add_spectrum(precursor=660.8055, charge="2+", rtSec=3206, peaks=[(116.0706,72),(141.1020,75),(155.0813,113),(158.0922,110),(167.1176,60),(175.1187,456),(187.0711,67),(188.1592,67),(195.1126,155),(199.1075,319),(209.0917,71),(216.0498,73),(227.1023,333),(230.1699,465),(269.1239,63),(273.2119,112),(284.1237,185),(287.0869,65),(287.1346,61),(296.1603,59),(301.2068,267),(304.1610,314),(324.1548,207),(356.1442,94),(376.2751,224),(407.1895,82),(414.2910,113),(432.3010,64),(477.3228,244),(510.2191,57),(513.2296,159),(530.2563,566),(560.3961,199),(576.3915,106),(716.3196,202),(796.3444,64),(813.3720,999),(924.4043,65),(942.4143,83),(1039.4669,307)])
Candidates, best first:
* (+42.01)-AAPPEPGEPEER [secure]
Formula: C56H85N15O22
Calculated monoisotopic mass: 1319.5994 Da
Error: -2.2 ppm
From protein: Cytochrome c oxidase assembly protein COX20, mitochondrial (COX20, Q5RI15)
Species: Homo sapiens
Precursor neutral mass: 1319.596 Da
Assignments: internal-PG at 155.0813, y1-17 at 158.0922, internal-PP-28 at 167.1176, y1 at 175.1187, internal-GE at 187.0711, internal-PP at 195.1126, internal-PE-28 at 199.1075, internal-PE-18 at 209.0917, internal-PE at 227.1023, internal-EPG at 284.1237, y2-17 at 287.1346, y2 at 304.1610, internal-PPE at 324.1548, internal-EPE at 356.1442, y7(2+) at 407.1895, internal-PEPGE at 510.2191, y4-17 at 513.2296, y4 at 530.2563, y6 at 716.3196, y7-17 at 796.3444, y7 at 813.3720, y8-18 at 924.4043, y8 at 942.4143, y9 at 1039.4669

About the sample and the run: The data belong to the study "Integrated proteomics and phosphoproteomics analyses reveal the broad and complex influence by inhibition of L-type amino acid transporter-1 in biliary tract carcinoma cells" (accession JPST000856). Species of origin: Homo sapiens. Sample details: strain: KKU-100; material: biliary tract cancer cells; extract: whole proteome. The digesting enzyme was trypsin. Instrument = Q Exactive.